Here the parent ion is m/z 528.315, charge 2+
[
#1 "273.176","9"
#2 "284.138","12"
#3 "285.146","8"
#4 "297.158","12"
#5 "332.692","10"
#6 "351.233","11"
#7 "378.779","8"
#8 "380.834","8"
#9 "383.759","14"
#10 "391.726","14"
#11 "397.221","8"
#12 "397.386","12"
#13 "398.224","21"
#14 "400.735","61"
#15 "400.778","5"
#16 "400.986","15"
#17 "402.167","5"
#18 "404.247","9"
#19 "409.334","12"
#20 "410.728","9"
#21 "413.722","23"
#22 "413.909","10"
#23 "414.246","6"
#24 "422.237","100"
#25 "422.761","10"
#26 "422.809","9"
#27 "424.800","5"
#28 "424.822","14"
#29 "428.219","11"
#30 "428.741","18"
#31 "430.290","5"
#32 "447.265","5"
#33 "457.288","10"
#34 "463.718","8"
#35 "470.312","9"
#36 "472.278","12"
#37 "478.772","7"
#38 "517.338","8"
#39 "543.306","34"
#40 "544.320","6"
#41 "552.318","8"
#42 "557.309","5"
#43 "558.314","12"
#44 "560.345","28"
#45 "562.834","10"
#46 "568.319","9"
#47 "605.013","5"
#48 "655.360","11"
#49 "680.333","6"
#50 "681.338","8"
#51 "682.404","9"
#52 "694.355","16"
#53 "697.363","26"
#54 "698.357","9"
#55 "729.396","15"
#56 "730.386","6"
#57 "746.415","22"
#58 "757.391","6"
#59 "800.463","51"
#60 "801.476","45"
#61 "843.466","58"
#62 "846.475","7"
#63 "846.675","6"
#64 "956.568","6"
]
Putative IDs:
* VLPWLK(carb)EK - 0.65
* VLPWLKEK(carb) - 0.20
From protein: Complement factor B (CFB, P81187); Location: 745-752
Peak labels for the leading candidate: 397.221 -> internal-LPW | 413.722 -> y6-17(2+) | 422.237 -> y6(2+) | 447.265 -> y3 | 543.306 -> y4-17 | 560.345 -> y4 | 697.363 -> internal-PWLK(carb)E | 729.396 -> y5-17 | 746.415 -> y5 | 843.466 -> y6 | 956.568 -> y7

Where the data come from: For digestion, trypsin was used. Measured on maXis.